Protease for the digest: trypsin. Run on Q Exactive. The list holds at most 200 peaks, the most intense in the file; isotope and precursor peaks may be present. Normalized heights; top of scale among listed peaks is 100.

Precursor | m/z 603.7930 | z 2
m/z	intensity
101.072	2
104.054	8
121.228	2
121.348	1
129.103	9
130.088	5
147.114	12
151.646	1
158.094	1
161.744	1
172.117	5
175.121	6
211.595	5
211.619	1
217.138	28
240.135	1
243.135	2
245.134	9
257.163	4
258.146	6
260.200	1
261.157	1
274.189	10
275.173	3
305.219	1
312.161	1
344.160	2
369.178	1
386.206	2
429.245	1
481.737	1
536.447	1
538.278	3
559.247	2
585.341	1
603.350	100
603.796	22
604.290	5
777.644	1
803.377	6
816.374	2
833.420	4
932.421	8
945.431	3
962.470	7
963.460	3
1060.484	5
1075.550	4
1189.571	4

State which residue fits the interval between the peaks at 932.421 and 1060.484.
With a residue mass of 128.059, glutamine (Q) matches the gap of 128.063.

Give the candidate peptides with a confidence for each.
MLEGRTDEQK
Match confidence: very high

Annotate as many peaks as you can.
147.114 [y1]; 275.173 [y2]; 833.420 [y7]; 962.470 [y8]; 481.737 [y8++]; 1075.550 [y9]; 538.278 [y9++]; 245.134 [b2]; 803.377 [b7]; 932.421 [b8]; 1060.484 [b9]; 129.103 [y1-H2O]; 130.088 [y1-NH3]; 257.163 [y2-H2O]; 258.146 [y2-NH3]; 386.206 [y3-H2O]; 945.431 [y8-NH3]; 217.138 [a2]; 603.796 [parent++]; 243.135 [internal LE]; 101.072 [imm. Q]; 104.054 [imm. M]

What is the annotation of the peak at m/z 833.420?
Identity of m/z 833.420: y7 - the last 7 residues (GRTDEQK), charge 1+.

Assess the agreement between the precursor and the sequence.
m/z calculated: 603.7928. Resulting error: +0.3 ppm.